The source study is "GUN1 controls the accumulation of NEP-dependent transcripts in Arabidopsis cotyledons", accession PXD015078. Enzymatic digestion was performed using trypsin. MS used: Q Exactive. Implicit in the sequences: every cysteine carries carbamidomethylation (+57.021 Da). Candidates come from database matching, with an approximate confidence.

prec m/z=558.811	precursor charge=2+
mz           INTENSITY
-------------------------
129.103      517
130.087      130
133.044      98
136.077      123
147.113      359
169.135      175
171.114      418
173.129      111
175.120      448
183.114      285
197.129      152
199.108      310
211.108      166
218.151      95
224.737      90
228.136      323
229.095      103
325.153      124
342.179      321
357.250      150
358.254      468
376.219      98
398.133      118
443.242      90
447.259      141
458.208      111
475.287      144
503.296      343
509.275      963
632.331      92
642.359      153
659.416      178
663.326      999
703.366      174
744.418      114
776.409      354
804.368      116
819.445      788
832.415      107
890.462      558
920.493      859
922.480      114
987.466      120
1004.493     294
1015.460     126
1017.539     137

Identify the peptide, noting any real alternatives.
1) VPTCVIQTAK (prob. 0.99)

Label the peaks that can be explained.
m/z 509.275: y(9)²⁺
m/z 920.493: y(8)
m/z 819.445: y(7)
m/z 129.103: y(1)-H2O
m/z 147.113: y(1)
m/z 659.416: y(6)
m/z 169.135: a(2)
m/z 197.129: b(2)
m/z 447.259: y(4)
m/z 1017.539: y(9)
m/z 130.087: y(1)-NH3
m/z 458.208: b(4)
m/z 133.044: imm C(cam)
m/z 218.151: y(2)